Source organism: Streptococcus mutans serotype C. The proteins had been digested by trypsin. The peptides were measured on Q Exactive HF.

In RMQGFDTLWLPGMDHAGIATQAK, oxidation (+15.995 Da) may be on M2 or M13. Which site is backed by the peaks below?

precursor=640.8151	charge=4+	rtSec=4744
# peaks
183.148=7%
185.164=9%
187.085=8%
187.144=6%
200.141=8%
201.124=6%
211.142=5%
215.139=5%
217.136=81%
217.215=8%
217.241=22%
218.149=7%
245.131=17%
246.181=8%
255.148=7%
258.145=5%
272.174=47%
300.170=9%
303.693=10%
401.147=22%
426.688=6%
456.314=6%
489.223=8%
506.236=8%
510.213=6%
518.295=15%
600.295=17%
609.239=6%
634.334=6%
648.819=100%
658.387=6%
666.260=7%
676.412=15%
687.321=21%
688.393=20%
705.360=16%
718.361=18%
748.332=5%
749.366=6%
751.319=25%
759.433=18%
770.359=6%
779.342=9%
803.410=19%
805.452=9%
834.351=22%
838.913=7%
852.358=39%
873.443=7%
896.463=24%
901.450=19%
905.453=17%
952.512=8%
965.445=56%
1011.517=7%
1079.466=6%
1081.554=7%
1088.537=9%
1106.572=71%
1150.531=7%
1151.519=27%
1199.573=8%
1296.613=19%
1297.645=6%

ion(s): y_13++ at 648.819, b_7 at 852.358 and b_9 at 1151.519 | fits: M2 | does not fit: M13. The site of modification is M2; the peptide is RM(ox)QGFDTLWLPGMDHAGIATQAK.

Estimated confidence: high
Assignments:
y_2	218.149
y_5	518.295
y_7	688.393
y_8	759.433
y_10	1011.517
y_12	1199.573
y_12++	600.295
y_13	1296.613
y_13++	648.819
y_14++	705.360
y_17++	905.453
b_4	489.223
b_6	751.319
b_7	852.358
b_7++	426.688
b_8	965.445
b_9	1151.519
y_2-NH3	201.124
y_17-H2O++	896.463
b_6-CH4SO	687.321
b_7-H2O	834.351
b_8-CH4SO	901.450
int(LP-CO)	183.148
int(TL-CO)	187.144
int(LP)	211.142
int(TL)	215.139
int(LW-CO)	272.174
int(LW)	300.170
int(PGMD)	401.147
int(PGMDHA)	609.239